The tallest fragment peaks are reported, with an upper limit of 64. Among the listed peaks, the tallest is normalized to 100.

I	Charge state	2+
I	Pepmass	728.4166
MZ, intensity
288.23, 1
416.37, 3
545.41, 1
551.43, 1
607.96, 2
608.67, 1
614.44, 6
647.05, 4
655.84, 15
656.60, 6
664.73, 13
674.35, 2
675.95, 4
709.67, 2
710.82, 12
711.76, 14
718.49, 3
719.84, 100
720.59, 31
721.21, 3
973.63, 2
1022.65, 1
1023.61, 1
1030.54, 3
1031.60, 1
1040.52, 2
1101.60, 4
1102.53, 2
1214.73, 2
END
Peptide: QLIAGGNKEELRK
Match confidence: 0.99
Lower-ranked matches: -
Modified residues: none; Chemical formula: C62H110N20O20; Bond coverage: 7 of 12; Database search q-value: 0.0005; Protein's organism: Mus musculus; Observed mass: 1454.819 Da
Fragment matches: 416.37 (y3); 545.41 (y4); 674.35 (y5); 1030.54 (y9); 1101.60 (y10); 1214.73 (y11); 607.96 (y11(2+)); 664.73 (y12(2+)); 1040.52 (b10); 719.84 (prec-H2O(2+)); 1031.60 (y9 13C); 1102.53 (y10 13C)

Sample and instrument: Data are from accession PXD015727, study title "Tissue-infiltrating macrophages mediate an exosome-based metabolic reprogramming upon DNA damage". Organism(s): Mus musculus. Protease: trypsin. The data come from LTQ Orbitrap. The fragment scans are low resolution (about ±0.5 m/z).